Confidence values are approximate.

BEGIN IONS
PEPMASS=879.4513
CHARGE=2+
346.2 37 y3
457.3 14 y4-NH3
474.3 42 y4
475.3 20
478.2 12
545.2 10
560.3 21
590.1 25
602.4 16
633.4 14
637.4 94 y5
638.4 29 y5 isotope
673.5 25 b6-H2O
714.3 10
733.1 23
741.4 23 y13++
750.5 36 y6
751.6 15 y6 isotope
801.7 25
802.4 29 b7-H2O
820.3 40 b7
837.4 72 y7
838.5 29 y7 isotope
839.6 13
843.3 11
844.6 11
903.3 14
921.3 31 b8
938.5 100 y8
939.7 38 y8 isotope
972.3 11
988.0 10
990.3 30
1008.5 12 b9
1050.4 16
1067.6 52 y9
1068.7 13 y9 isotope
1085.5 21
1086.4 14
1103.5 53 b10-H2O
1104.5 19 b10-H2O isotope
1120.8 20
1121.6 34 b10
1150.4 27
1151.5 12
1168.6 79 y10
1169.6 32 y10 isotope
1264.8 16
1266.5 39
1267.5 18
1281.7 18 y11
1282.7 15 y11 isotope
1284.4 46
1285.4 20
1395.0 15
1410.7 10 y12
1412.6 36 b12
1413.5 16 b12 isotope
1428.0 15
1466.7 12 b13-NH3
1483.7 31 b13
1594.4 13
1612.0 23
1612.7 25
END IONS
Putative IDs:
#1 YIAELTETSLYQAQK (99%)
Error: -0.2 ppm; Cleavages seen: 12 of 14; Taxon: Bacillus subtilis; Order taken from the database: Y1-I2, Q14-K15

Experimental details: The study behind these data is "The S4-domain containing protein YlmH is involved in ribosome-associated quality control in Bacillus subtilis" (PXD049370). Sampled organism(s): Bacillus subtilis subsp. subtilis str. 168. Sample details: strain: 168; material: cells; medium: LB; extract: anti-FLAG affinity pull-down, in-gel tryptic digest. Digestion was done with trypsin. MS/MS acquired on Q Exactive Plus. MS2 resolution: low (0.5 m/z tolerance).